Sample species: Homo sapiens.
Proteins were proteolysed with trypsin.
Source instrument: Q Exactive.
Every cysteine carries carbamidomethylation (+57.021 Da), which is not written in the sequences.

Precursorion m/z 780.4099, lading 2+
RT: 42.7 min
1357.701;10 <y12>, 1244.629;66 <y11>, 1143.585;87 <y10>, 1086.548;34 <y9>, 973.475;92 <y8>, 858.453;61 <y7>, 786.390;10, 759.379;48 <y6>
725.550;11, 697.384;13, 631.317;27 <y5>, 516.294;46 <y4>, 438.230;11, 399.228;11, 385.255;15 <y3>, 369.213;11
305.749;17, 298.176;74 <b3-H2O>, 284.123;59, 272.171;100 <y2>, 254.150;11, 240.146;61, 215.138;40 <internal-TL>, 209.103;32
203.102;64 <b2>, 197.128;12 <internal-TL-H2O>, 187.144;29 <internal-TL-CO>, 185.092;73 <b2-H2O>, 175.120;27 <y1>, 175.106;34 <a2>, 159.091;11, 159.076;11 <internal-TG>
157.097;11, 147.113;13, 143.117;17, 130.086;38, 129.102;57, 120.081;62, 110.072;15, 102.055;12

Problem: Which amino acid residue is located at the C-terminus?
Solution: Arginine (R)

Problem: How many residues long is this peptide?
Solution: 14 residues.

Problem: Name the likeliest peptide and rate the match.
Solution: TTLTGLDVQDMLPR
Estimated probability: 99%